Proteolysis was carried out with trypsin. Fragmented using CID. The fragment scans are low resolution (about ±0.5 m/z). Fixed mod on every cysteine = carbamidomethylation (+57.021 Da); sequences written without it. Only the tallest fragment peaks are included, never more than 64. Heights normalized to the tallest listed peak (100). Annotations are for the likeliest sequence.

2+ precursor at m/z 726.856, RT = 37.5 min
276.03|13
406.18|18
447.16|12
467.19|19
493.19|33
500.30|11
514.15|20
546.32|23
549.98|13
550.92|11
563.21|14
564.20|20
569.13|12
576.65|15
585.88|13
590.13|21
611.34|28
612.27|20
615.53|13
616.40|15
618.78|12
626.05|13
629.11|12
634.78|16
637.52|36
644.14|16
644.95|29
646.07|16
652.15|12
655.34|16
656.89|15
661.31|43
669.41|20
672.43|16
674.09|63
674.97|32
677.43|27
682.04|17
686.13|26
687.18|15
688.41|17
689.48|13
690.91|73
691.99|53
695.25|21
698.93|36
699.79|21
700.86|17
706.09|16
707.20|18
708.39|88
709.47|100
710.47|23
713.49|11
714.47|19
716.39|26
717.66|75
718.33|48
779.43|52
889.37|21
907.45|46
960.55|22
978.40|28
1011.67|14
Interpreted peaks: 406.18 [y4], 493.19 [y5], 564.20 [y6], 779.43 [y8], 907.45 [y9], 978.40 [y10], 563.21 [y11^2+], 677.43 [y13^2+], 546.32 [b5], 674.09 [b6], 889.37 [b8], 960.55 [b9], 447.16 [a4], 717.66 [prec-H2O^2+], 674.97 [b6 iso1]
Call: VLDFAQSQASSGSR, 99%
Molecular formula: C60H97N19O23
Bond coverage: 8 of 13
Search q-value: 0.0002
Neutral mass: 1451.697 Da
Residues the ladder does not order: L2-D3, S7-Q8, S11-R14